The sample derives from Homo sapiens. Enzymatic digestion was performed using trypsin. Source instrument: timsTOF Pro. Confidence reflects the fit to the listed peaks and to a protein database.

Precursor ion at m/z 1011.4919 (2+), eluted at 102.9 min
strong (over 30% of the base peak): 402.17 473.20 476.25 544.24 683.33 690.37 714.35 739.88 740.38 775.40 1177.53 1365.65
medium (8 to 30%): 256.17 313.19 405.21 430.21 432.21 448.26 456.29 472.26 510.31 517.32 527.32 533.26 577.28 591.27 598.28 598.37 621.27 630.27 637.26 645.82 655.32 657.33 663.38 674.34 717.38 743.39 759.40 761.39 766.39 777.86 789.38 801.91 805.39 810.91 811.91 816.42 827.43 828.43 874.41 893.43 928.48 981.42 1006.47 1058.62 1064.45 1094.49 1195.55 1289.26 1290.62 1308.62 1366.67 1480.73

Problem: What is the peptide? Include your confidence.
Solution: LAAC[Propionamide]FLDSMATLGLAAYGY
Assignment confidence: near certain, 99%
Competing matches: none

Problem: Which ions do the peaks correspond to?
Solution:
256.17: b(3)
313.19: internal GLAA
402.17: y(3)
430.21: b(4)
473.20: y(4)
544.24: y(5)
577.28: b(5)
657.33: y(6)
690.37: b(6)
714.35: y(7)
805.39: b(7)
827.43: y(8)
874.41: b(8)-H2O
928.48: y(9)
1094.49: b(10)
1177.53: b(11)-H2O
1195.55: b(11)
1290.62: b(12)-H2O
1308.62: b(12)
1365.65: b(13)

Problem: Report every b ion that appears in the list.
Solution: b3, b4, b5, b6, b7, b10, b11, b12 and b13.

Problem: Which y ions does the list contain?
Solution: y3, y4, y5, y6, y7, y8 and y9.